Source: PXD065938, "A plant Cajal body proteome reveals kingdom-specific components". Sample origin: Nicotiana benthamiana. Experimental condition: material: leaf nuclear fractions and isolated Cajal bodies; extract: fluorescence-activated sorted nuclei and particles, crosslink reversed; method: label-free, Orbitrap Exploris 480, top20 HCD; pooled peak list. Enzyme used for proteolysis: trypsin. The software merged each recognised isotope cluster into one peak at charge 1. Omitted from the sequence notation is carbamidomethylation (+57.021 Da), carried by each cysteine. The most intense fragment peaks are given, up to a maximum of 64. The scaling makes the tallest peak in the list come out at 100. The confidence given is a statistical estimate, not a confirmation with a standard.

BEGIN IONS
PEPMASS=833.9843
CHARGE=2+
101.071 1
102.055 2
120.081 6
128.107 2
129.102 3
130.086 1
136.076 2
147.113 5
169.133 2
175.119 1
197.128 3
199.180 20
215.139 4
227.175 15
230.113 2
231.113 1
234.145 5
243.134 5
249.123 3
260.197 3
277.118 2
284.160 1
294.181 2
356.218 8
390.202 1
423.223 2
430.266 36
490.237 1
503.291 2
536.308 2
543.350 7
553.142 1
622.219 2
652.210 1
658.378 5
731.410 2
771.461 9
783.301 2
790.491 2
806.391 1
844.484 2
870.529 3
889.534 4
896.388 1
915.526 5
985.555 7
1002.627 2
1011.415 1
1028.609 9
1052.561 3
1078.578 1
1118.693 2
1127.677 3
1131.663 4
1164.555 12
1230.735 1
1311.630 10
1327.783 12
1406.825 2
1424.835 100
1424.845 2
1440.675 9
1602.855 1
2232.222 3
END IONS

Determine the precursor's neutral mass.
1665.954 Da, i.e. (m/z − 1.00728) × 2.

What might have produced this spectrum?
ELPPVELSTLSQILK (98%)

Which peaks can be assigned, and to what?
* 147.113 = y1 +K
* 260.197 = y2 +L
* 889.534 = y8
* 1002.627 = y9 +L
* 1131.663 = y10 +E
* 1230.735 = y11 +V
* 1327.783 = y12 +P
* 1424.835 = y13 +P
* 243.134 = b2 +EL
* 536.308 = b5 +PPV
* 129.102 = y1-H2O
* 130.086 = y1-NH3
* 1406.825 = y13-H2O
* 102.055 = a1
* 215.139 = a2
* 294.181 = int PPV
* 423.223 = int PPVE
* 101.071 = Imm-Q

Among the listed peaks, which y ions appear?
y1, y2, y8, y9, y10, y11, y12 and y13.

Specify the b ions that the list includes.
b2 and b5.

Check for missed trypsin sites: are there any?
No missed cleavages.